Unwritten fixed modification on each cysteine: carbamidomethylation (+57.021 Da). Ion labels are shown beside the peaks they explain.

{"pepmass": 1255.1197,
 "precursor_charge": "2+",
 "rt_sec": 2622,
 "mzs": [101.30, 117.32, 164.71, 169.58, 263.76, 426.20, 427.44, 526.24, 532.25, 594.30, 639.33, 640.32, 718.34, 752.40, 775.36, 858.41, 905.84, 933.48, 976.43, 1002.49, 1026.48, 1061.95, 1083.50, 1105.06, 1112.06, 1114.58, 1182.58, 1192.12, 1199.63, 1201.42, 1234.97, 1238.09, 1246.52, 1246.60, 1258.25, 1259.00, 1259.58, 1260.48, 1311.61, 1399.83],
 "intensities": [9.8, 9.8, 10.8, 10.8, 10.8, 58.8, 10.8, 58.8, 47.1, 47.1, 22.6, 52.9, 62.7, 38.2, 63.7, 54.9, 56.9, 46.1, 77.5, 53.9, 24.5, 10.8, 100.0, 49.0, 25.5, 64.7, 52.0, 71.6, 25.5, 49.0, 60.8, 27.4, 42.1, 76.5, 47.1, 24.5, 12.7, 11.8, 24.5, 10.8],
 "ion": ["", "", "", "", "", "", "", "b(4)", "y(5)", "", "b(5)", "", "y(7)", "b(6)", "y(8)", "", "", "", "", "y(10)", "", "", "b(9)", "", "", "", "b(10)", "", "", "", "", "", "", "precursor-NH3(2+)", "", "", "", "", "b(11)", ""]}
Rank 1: WTHTLLDDTVEPVLNGSVDANGR, probable, 90%
Chemical formula: C108H169N31O38
Calculated mass: 2508.2245 Da
Precursor error: +0.1 ppm
Taxon: Mycobacterium phage
Measured neutral mass: 2508.225 Da
Stretches of unproven order: W1-T4, D7-T9, P12-V13, L14-N15, S17-V18, D19-R23

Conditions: Organism of origin: Mycobacterium phage Bxb1. Recorded for this sample: material: purified phage particles; extract: SDS lysate, S-trap tryptic digest. The protease used was trypsin. The experiment used timsTOF Pro 2 as its mass spectrometer.